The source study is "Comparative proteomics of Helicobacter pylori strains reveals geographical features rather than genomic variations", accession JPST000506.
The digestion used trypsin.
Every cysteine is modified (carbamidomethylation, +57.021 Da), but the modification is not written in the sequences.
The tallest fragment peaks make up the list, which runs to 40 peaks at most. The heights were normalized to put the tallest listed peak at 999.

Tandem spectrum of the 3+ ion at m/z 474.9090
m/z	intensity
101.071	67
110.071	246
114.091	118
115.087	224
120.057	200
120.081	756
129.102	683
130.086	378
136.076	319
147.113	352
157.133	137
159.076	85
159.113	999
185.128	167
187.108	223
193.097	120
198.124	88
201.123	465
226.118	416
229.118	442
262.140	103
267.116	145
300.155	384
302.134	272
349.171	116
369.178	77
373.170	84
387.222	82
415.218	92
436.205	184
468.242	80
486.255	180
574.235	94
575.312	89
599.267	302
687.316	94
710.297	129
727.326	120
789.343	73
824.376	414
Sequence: SVDIAIPQYSSDK, probability 0.99
Mods: none
Share of listed intensity explained: 75%
Backbone bonds with an ion: 11 of 12
Precursor neutral mass: 1421.705 Da
Order not shown by the fragments: S1-V2
Peak identities:
101.071 → imm Q
129.102 → y1-H2O
130.086 → y1-NH3
136.076 → imm Y
147.113 → y1
157.133 → internal IA-CO
159.113 → a2
185.128 → internal IA
187.108 → b2
198.124 → internal PQ-CO
201.123 → internal DI-CO
226.118 → internal PQ
229.118 → internal DI
262.140 → y2
300.155 → internal DIA
302.134 → b3
349.171 → y3
387.222 → a4
415.218 → b4
436.205 → y4
468.242 → b5-H2O
486.255 → b5
599.267 → y5
710.297 → y6-NH3
727.326 → y6
824.376 → y7